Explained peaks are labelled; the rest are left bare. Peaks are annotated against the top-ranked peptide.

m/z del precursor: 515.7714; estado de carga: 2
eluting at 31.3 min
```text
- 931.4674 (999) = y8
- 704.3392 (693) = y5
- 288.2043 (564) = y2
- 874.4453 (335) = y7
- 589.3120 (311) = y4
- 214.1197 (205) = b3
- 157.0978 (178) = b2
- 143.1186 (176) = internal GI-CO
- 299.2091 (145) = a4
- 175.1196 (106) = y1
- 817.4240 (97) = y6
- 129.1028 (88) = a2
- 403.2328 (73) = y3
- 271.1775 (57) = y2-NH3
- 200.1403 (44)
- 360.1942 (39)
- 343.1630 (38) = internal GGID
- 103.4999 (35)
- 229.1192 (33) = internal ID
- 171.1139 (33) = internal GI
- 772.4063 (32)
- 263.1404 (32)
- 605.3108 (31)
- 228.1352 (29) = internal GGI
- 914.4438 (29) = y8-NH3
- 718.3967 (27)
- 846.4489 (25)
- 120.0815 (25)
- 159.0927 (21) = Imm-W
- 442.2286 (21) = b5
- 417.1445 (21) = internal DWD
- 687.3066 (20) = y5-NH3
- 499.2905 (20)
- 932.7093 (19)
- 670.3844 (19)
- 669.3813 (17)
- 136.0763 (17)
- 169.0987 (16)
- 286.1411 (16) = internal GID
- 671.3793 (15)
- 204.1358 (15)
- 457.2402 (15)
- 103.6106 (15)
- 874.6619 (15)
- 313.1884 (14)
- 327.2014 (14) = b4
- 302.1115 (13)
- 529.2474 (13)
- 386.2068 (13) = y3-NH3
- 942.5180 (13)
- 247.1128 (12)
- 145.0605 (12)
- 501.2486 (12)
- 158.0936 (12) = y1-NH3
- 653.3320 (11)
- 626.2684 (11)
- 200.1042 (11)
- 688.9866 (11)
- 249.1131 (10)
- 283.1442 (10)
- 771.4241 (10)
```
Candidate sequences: {"VGGIDWDLR": 0.99}
Mods: none; Formula: C46H71N13O14; Precursor error: +3.8 ppm; Share of listed intensity explained: 87%; Measured neutral mass: 1029.528 Da; Residues the ladder does not order: none

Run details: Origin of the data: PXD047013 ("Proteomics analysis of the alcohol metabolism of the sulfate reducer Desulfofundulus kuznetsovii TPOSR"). Sample from Desulfofundulus sp. TPOSR. The protease used was trypsin. Acquired on Orbitrap Exploris 480 with HCD.